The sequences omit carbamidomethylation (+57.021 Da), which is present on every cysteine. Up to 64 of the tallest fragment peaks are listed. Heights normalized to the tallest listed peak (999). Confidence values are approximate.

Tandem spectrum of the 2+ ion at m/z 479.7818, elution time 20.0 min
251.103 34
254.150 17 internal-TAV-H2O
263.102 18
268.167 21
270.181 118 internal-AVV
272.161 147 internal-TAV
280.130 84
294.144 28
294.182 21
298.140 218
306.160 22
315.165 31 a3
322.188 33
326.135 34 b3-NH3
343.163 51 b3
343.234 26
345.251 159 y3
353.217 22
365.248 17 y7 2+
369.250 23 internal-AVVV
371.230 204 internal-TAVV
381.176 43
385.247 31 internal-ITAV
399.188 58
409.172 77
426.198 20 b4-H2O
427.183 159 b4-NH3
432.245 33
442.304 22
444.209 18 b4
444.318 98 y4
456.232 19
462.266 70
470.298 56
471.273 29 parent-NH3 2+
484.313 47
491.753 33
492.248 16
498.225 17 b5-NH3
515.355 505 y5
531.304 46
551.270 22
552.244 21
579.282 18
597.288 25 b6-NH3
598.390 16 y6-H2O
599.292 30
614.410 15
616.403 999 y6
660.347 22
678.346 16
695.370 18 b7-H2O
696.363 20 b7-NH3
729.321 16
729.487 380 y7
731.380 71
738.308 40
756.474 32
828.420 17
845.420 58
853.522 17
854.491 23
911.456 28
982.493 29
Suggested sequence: DNITAVVVK
P(correct): 99%
Molecular formula: C42H75N11O14 | Calculated monoisotopic mass: 957.5495 Da | Precursor error: -0.5 ppm | Backbone bonds with an ion: 5 of 8 | Protein match: Protein phosphatase/cyclic nucleotide-binding domain protein (MXAN_4398, Q1D452) | Position in protein: 243-251 | Neutral mass: 957.549 Da | Order not shown by the fragments: D1-N2, V7-K9

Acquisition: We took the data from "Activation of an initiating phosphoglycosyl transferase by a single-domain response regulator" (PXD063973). Biological source: Myxococcus xanthus DK 1622. Sample conditions: strain: DK1622 background; material: cells. Protease: trypsin. Instrument: Orbitrap Exploris 480; fragmentation: HCD.